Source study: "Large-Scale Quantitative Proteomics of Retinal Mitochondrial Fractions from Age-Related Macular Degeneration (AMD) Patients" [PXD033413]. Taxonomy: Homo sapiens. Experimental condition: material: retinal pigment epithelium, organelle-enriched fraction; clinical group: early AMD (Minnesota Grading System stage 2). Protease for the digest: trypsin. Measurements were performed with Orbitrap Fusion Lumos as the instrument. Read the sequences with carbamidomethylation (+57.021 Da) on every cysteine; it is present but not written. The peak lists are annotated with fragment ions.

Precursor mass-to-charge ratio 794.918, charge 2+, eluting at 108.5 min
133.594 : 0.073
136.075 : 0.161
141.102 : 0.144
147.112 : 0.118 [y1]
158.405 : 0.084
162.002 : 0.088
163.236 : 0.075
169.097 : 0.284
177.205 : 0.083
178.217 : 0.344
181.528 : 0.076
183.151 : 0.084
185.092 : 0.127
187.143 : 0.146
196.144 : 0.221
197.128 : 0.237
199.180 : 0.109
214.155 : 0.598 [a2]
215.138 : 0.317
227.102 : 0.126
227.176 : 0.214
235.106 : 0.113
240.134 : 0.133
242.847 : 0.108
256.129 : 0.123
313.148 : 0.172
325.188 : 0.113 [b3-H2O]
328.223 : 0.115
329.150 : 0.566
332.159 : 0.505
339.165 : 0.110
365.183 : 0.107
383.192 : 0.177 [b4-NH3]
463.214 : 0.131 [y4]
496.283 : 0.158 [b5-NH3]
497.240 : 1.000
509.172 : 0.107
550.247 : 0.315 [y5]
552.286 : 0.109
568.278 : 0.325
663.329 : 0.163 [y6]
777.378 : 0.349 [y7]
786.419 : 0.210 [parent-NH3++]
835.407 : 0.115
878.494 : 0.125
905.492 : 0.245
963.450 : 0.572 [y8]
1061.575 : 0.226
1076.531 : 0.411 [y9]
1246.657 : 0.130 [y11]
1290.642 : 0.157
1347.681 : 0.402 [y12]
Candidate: QITGLLWNLSSNDK
ID confidence: confident
Molecular formula: C70H113N19O23 | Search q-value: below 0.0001 | From protein: Isoform 1 of Plakophilin-2 (PKP2, Q99959-2) | Location: 457-470 | Precursor neutral mass: 1587.821 Da